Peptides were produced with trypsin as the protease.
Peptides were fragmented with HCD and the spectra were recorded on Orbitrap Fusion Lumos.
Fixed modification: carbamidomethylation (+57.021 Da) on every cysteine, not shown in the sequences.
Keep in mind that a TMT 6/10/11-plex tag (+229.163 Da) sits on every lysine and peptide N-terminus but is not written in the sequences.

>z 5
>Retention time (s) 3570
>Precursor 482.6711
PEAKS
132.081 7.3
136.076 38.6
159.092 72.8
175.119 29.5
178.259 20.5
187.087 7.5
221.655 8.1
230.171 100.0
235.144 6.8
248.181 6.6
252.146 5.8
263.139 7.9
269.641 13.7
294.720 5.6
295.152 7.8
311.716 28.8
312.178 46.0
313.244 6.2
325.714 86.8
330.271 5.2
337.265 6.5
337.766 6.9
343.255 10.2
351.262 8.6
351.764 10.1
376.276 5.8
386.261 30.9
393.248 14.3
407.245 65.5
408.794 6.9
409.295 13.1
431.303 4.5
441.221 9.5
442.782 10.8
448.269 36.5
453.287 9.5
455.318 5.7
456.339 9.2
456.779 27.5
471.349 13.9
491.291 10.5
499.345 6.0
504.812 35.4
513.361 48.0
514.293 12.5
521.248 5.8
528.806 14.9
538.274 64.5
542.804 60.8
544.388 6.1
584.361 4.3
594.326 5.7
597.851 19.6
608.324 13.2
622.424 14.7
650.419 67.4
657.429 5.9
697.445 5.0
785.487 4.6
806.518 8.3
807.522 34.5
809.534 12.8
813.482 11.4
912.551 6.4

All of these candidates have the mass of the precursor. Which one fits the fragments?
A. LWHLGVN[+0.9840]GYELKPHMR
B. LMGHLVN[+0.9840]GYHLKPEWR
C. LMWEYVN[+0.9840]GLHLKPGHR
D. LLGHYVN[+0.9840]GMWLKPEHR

Best fit: D
Ion types: b and y; matched: 2 for A, 4 for B, 3 for C and 20 for D.

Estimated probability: 99%
Peak annotations: 136.076: Y immonium; 159.092: W immonium; 175.119: y1; 230.171: tag ion; 235.144: YV-CO internal; 263.139: YV internal; 269.641: y4^2+; 295.152: y2-NH3; 312.178: y2; 325.714: b4^2+; 343.255: b1; 407.245: b5^2+; 441.221: y3; 448.269: y5^2+; 455.318: KP internal; 456.339: b2; 456.779: b6^2+; 471.349: LK internal; 504.812: y6^2+; 513.361: b3; 514.293: b7^2+; 521.248: y4-NH3; 538.274: y4; 542.804: b8^2+; 584.361: KPE internal; 597.851: y7^2+; 608.324: b9^2+; 622.424: a4; 650.419: b4; 657.429: WLK internal; 697.445: LKPE internal; 785.487: a5; 813.482: b5; 912.551: b6